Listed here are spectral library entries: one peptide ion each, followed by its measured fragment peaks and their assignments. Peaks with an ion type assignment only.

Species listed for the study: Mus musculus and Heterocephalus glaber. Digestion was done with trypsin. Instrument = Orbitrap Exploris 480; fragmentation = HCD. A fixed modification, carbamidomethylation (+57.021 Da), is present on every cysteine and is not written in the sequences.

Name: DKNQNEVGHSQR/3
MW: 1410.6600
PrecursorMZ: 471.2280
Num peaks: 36
110.071 204 immonium H
175.120 83 y_1
216.099 42 internal SQ
226.119 150 b_2-H2O
227.102 33 b_2-NH3
243.110 126 internal NQ
244.130 77 b_2
264.138 220 y_4^2+
292.649 140 y_5^2+
303.179 66 y_2
341.145 34 b_3-NH3
342.182 61 y_6^2+
356.646 43 b_6-NH3^2+
390.209 517 y_3
397.699 66 y_7-H2O^2+
432.888 76 y_11^3+
433.221 80 y_11^3+ iso1
463.724 48 y_8^2+
465.222 47 p-H2O^3+
486.191 49 internal NQNE
510.237 129 y_4-NH3
518.751 113 y_9-H2O^2+
519.243 190 y_9-NH3^2+
527.268 214 y_4
567.263 103 y_5-NH3
575.770 56 y_10-H2O^2+
576.267 80 y_10-NH3^2+
583.240 48 b_5-NH3
584.290 999 y_5
584.777 156 y_10^2+
600.284 84 b_5
683.361 279 y_6
712.296 54 b_6-NH3
729.312 70 b_6
812.403 138 y_7
926.447 269 y_8
Confidence in the match: almost certain

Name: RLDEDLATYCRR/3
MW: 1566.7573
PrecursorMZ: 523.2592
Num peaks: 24
112.087 82 immonium R-NH3
136.076 130 immonium Y
145.097 152 internal AT-CO
173.092 266 internal AT
175.119 269 y_1
246.127 133 y_3^2+
385.219 121 b_3
470.246 793 y_7^2+
474.224 119 y_3-NH3
514.262 104 b_4
517.256 80 p-H2O^3+
517.584 653 p-NH3^3+
592.278 257 y_9^2+
612.268 182 b_5-NH3
629.289 999 b_5
637.286 157 y_4-NH3
649.788 120 y_10^2+
697.824 125 y_11-NH3^2+
706.339 424 y_11^2+
738.335 283 y_5-NH3
742.369 249 b_6
755.366 129 y_5
809.366 192 y_6-NH3
813.411 204 b_7
Confidence in the match: almost certain

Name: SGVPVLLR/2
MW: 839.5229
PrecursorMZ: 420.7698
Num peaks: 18
117.066 10 a_2
127.050 20 b_2-H2O
145.061 51 b_2
158.093 11 y_1-NH3
169.134 131 internal VP-CO
175.119 96 y_1
197.129 88 internal VP
244.130 47 b_3
271.176 17 y_2-NH3
288.204 31 y_2
299.208 357 y_5^2+
310.213 51 internal PVL
384.260 30 y_3-NH3
401.287 275 y_3
500.356 225 y_4
580.385 38 y_5-NH3
597.409 999 y_5
753.496 11 y_7
Confidence in the match: almost certain

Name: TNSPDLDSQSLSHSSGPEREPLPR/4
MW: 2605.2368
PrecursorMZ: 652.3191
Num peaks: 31
185.093 175 internal SP
199.071 205 b_2-NH3
201.124 167 internal SL
213.087 280 internal PD
216.098 767 b_2
255.145 135 y_2-NH3
272.173 163 y_2
285.122 151 b_3-H2O
300.118 273 internal SPD
303.135 213 b_3
441.202 154 internal PDLD
482.304 251 y_4
569.301 194 y_10^2+
612.820 485 y_11^2+
621.982 212 y_17^3+
622.315 301 y_17^3+ iso1
660.327 356 y_18^3+
681.352 355 y_12^2+
698.022 399 y_19^3+
724.865 734 y_13^2+
736.362 294 y_20^3+
768.714 627 y_21^3+
769.047 999 y_21^3+ iso1
781.408 581 y_14^2+
824.921 833 y_15^2+
888.953 468 y_16^2+
932.471 902 y_17^2+
981.467 368 y_18-NH3^2+
989.985 803 y_18^2+
1046.523 426 y_19^2+
1104.051 347 y_20^2+
Confidence in the match: almost certain

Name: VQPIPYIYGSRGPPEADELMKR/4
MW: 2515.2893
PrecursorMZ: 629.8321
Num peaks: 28
136.076 64 immonium Y
175.119 120 y_1
183.149 587 internal PI-CO
200.140 38 a_2
211.108 133 b_2-NH3
211.145 184 internal PI
228.135 354 b_2
233.129 316 internal PY-CO
261.124 314 internal PY
329.690 28 y_5-H2O^2+
374.208 127 internal IPY
547.342 30 y_4
676.382 130 y_5
693.684 249 y_18^3+
743.384 25 y_13^2+
771.890 249 y_14^2+
791.405 26 y_6
844.909 38 y_15-NH3^2+
853.422 629 y_15^2+
862.438 55 y_7
901.456 30 y_16-NH3^2+
909.965 625 y_16^2+
991.494 324 y_8
1031.510 81 y_18-NH3^2+
1040.026 999 y_18^2+
1088.535 26 y_9
1185.583 25 y_10
1242.616 28 y_11
Confidence in the match: almost certain